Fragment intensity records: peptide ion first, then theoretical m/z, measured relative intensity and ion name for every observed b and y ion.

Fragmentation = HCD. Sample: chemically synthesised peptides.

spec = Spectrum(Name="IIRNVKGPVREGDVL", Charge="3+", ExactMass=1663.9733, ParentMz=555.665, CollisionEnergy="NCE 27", Mz=np.array([132.102, 227.175, 231.170, 249.163, 298.698, 362.745, 383.277, 391.256, 439.782, 442.745, 471.256, 489.316, 497.319, 535.304, 567.367, 596.388, 631.888, 641.859, 660.399, 688.362, 717.912, 719.910, 724.483, 767.447, 776.452, 781.504, 787.431, 884.484, 941.505, 1069.600]), rel_int=np.array([56, 3, 9, 1, 1, 18, 1, 17, 2, 10, 10, 1, 5, 5, 3, 28, 1, 1, 2, 3, 100, 4, 26, 91, 6, 6, 2, 11, 36, 2]), ion=["y1", "b2", "y2", "b4++", "b5++", "b6++", "b3", "b7++", "b8++", "y8++", "y9++", "b9++", "b4", "y10++", "b10++", "b5", "b11++", "y12++", "b12++", "y6", "b13++", "y13++", "b6", "b14++", "y14++", "b7", "y7", "y8", "y9", "y10"])

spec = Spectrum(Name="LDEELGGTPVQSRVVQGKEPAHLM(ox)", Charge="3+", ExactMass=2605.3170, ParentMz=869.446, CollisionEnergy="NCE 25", Mz=np.array([166.053, 229.118, 279.137, 358.161, 416.196, 487.203, 513.755, 584.286, 600.288, 612.824, 657.309, 690.874, 713.329, 714.330, 734.390, 741.383, 790.918, 798.420, 815.378, 841.424, 847.954, 854.947, 896.480, 898.445, 947.004, 947.505, 975.515, 1004.026, 1011.499, 1012.026, 1026.504, 1060.553, 1060.568, 1096.071, 1125.089, 1125.572, 1164.601, 1189.610, 1247.124]), rel_int=np.array([1, 10, 3, 10, 2, 28, 1, 6, 10, 1, 3, 1, 2, 2, 5, 1, 1, 5, 5, 1, 1, 1, 58, 3, 11, 9, 25, 100, 1, 1, 2, 29, 29, 1, 9, 8, 3, 2, 2]), ion=["y1", "b2", "y2", "b3", "y3", "b4", "y9++", "y5", "b5", "y11++", "b6", "y12++", "y6", "b7", "y13++", "b14++", "b15++", "y14++", "b8", "y7", "y15++", "b16++", "y16++", "y8", "y17++", "b18++", "y18++", "y19++", "b10", "b19++", "y9", "b20++", "y20++", "b21++", "y21++", "y10", "b22++", "y22++", "y23++"])

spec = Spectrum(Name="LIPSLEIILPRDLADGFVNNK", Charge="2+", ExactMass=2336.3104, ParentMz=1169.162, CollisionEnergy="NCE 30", Mz=np.array([147.113, 227.175, 261.156, 375.199, 411.260, 474.267, 524.344, 621.336, 653.387, 678.357, 766.471, 793.384, 842.973, 864.421, 879.555, 907.494, 964.036, 977.505, 992.639, 1007.552, 1056.078, 1112.620, 1345.686, 1360.820, 1458.770, 1544.941, 1571.854, 1659.968, 1684.938, 1813.981, 1963.126]), rel_int=np.array([2, 10, 15, 29, 5, 10, 3, 2, 28, 30, 22, 5, 2, 3, 9, 2, 4, 5, 2, 2, 100, 2, 25, 2, 11, 3, 9, 11, 4, 3, 2]), ion=["y1", "b2", "y2", "y3", "b4", "y4", "b5", "y5", "b6", "y6", "b7", "y7", "y15++", "y8", "b8", "y16++", "y17++", "y9", "b9", "y18++", "y19++", "y20++", "y12", "b12", "y13", "b14", "y14", "b15", "y15", "y16", "b18"])

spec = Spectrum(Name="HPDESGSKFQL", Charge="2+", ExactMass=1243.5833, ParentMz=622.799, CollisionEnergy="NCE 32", Mz=np.array([132.102, 235.119, 260.160, 350.146, 407.229, 419.688, 493.222, 535.324, 554.269, 557.252, 679.377, 710.274, 766.409, 838.369, 895.452, 985.437, 1010.479, 1107.532]), rel_int=np.array([5, 100, 25, 6, 10, 2, 15, 11, 44, 37, 8, 34, 15, 24, 19, 13, 35, 47]), ion=["y1", "b2", "y2", "b3", "y3", "b8++", "b9++", "y4", "y10++", "b10++", "y6", "b7", "y7", "b8", "y8", "b9", "y9", "y10"])